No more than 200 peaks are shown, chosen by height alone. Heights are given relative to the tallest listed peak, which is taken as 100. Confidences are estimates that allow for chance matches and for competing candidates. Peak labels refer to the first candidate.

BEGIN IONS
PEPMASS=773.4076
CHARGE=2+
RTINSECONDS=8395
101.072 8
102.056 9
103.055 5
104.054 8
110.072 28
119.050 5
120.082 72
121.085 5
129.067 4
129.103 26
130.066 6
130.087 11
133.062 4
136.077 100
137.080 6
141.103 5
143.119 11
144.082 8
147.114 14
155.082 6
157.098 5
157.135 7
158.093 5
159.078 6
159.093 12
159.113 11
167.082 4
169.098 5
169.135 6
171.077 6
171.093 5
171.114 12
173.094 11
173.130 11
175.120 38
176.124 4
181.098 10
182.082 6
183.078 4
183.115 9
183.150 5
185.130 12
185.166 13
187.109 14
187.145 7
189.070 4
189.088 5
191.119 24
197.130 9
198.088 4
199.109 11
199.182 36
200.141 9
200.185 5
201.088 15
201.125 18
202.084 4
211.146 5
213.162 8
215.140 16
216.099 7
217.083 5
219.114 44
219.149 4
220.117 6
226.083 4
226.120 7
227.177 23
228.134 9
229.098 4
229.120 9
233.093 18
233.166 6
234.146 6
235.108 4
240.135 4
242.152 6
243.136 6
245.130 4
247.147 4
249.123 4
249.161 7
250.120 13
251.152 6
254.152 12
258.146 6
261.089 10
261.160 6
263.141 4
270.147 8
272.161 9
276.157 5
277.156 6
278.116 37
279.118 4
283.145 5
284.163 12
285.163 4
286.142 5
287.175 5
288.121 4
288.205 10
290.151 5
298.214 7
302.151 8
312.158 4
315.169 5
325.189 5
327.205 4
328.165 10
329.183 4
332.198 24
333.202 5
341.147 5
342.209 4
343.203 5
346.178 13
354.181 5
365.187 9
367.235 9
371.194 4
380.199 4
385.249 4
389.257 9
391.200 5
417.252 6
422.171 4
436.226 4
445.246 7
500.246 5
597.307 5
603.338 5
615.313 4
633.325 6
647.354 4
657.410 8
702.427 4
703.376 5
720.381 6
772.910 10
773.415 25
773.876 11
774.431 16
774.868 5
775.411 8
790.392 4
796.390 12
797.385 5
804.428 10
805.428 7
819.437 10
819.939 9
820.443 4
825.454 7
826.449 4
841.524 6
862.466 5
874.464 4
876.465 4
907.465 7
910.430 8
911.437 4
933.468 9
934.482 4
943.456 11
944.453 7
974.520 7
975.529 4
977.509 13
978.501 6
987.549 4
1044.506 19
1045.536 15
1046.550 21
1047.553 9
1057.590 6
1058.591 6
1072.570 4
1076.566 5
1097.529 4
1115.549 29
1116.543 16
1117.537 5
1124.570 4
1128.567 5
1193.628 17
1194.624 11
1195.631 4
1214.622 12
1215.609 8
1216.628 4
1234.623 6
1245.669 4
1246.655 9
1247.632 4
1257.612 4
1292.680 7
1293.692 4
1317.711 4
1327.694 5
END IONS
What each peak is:
m/z 175.120: y1+
m/z 288.205: y2+
m/z 389.257: y3+
m/z 633.325: y5+
m/z 796.390: y6+
m/z 943.456: y7+
m/z 1044.506: y8+
m/z 1115.549: y9+
m/z 1214.622: y10+
m/z 1327.694: y11+
m/z 219.114: b2+
m/z 332.198: b3+
m/z 158.093: y1-NH3+
m/z 615.313: y5-H2O+
m/z 1097.529: y9-H2O+
m/z 191.119: a2+
m/z 254.152: internal VAT-H2O
m/z 272.161: internal VAT
m/z 102.056: immonium E
m/z 120.082: immonium F
m/z 136.077: immonium Y
m/z 121.085: immonium F isotope
m/z 137.080: immonium Y isotope
m/z 176.124: y1+ isotope
m/z 220.117: b2+ isotope
m/z 333.202: b3+ isotope
m/z 944.453: y7+ isotope
m/z 1116.543: y9+ isotope
Putative peptide: AFLVATFYEDTLR, very high
Calculated mass: 1544.7875 Da
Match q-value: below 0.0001
Neutral mass: 1544.801 Da
Order taken from the database: A1-F2, E9-D10
Apparently also in the isolation window: LIASIASNAVDIVEK/2 at m/z 771.94, with y1+ 147.114, b2+ 227.177, y2+ 276.157, b3+ 298.214, b4+ 385.249, y5+ 603.338, y9+ 974.520

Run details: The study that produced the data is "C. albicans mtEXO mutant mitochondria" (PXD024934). Origin (species): Candida albicans. Sample conditions: material: isolated mitochondria; extract: FASP trypsin digest. enzyme=trypsin. For these measurements the instrument was LTQ Orbitrap Elite and fragmentation was done by HCD.